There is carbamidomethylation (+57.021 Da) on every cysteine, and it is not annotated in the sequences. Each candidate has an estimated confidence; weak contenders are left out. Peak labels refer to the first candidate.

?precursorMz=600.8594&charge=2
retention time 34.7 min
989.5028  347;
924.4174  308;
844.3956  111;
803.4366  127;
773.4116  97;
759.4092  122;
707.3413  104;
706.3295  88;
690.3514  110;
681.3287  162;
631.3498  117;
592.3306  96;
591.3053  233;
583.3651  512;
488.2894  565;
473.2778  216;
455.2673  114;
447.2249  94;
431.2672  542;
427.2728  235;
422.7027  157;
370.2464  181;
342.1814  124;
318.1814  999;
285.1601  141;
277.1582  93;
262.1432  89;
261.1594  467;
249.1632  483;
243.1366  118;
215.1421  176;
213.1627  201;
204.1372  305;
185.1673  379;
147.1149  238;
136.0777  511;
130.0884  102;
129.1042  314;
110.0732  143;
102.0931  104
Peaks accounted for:
- y1-NH3, 130.0884
- y1, 147.1149
- y2, 204.1372
- prec-NH3^2, 592.3306
- y7, 690.3514
- y8, 803.4366
Sequence: KGLVIGDVQSGK, probability 0.90
Chemical formula: C52H93N15O17 | Calculated monoisotopic mass: 1199.6874 Da | Precursor error: +14.0 ppm | Bond coverage: 4 of 11 | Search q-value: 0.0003 | Protein match: Z1 domain-containing protein (MX635_10170, A0AAW8RBB1) | Protein's organism: Carnobacterium divergens | Residues the ladder does not order: K1-V4, G6-S10

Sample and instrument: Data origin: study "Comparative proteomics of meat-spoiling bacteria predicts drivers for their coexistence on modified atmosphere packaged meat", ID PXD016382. Recorded for this sample: material: bacterial cells; medium: meat simulation medium; time: exponential growth phase. Protein cleavage by trypsin. The fragmentation method was HCD, and the measurements were made on Q Exactive HF-X.